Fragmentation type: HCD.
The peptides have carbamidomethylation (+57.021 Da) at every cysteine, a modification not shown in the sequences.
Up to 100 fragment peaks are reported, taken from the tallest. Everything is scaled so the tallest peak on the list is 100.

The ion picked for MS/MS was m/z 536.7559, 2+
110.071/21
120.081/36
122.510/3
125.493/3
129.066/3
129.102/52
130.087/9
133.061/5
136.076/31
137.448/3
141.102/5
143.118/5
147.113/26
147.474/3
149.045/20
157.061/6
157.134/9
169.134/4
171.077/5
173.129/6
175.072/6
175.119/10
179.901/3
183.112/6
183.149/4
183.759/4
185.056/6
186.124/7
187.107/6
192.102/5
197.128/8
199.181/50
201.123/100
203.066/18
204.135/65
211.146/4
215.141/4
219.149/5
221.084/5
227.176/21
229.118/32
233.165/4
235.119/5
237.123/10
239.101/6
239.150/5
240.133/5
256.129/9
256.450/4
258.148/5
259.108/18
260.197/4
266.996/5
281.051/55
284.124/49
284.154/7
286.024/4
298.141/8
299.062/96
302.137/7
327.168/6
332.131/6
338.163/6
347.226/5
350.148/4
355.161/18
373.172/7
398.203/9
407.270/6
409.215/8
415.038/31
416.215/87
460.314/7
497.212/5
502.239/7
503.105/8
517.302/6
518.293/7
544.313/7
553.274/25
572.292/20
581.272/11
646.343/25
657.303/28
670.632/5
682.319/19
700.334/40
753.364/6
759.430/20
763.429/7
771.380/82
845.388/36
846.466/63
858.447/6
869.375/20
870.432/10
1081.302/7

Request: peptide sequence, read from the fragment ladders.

Precursor m/z = 536.7559, charge = 2+, neutral mass = 1071.497 Da.

Start at 19.018 (water plus a proton) and follow the y series from the C-terminus:
y1 147.113: +128.095 = K
y2 204.135: +57.022 = G
y4 416.215: +212.080 = a gap that fits D + P (order open)
y5 553.274: +137.059 = H
y6 700.334: +147.060 = F
y7 771.380: +71.046 = A
Intact peptide (MH+) less the final y ion: 301.12 = a gap that fits D + W (order open)

Starting from a proton (1.007), the b series reads from the N-terminus:
b2 203.066: +202.059 = a gap that fits A + M, or D + S (order open)
b3 302.137: +99.071 = V
b4 373.172: +71.035 = A
b6 657.303: +284.131 = a gap that fits F + H (order open)
b8 869.375: +212.072 = a gap that fits D + P (order open)
How far from the last b ion to MH+ minus water? 185.12 = a gap that fits G + K (order open)

Partial sequence: [202.059]VAFH[212.072]GK.

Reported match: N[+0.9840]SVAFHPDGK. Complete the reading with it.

202.059 = N[+0.9840]S (calculated 202.059)
212.072 = PD (calculated 212.080)
Its calculated mass is 1071.499 Da, and the precursor gives 1071.497.

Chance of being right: 0.99
Annotation: y1 = 147.11, y2 = 204.14, y4 = 416.22, y5 = 553.27, y6 = 700.33, y7 = 771.38, b2 = 203.07, b3 = 302.14, b4 = 373.17, b6 = 657.30, b8 = 869.38, y1-H2O = 129.10, y1-NH3 = 130.09, y2-H2O = 186.12, y2-NH3 = 187.11, y4-H2O = 398.20, y7-H2O = 753.36, b2-H2O = 185.06, b3-H2O = 284.12, b4-H2O = 355.16, a2 = 175.07, int. SVA-H2O = 240.13, int. SVA = 258.15, int. HPD = 350.15, int. FHPD = 497.21, imm. H = 110.07, imm. F = 120.08